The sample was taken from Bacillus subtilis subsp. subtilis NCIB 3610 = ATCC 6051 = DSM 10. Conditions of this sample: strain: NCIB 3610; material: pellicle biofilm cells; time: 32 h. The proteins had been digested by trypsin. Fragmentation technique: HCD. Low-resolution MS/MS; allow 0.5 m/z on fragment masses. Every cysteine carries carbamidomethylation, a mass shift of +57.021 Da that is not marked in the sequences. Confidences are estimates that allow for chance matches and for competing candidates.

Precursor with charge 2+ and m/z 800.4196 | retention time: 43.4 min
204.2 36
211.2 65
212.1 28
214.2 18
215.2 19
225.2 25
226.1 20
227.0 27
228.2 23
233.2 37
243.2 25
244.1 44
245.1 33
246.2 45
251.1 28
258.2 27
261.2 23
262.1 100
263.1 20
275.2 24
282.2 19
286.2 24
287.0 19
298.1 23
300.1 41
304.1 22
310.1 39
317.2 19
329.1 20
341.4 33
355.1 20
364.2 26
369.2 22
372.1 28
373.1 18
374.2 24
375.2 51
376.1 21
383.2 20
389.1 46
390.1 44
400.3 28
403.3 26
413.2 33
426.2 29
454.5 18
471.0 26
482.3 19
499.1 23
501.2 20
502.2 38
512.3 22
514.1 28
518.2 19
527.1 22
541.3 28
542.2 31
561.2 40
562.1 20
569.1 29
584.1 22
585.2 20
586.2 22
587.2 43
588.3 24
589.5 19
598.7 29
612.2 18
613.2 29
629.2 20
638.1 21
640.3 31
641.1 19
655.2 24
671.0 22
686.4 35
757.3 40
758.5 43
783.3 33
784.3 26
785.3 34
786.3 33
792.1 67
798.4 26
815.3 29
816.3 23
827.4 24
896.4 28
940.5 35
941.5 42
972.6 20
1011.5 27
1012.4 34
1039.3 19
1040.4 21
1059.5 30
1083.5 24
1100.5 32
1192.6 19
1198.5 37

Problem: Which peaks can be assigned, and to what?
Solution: 204.2 y2 +GK; 518.2 y4 +QW; 815.3 y7 +PEA; 403.3 b3 +RMD; 629.2 b5 +LI; 686.4 b6 +G; 785.3 b7 +V; 1011.5 b9 +PE; 372.1 y3-H2O; 501.2 y4-NH3; 499.1 b4-NH3; 612.2 b5-NH3; 1192.6 b11-H2O; 375.2 a3

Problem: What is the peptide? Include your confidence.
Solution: RMDLIGVPEAQWGK (very high)

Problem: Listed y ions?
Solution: y2, y4 and y7.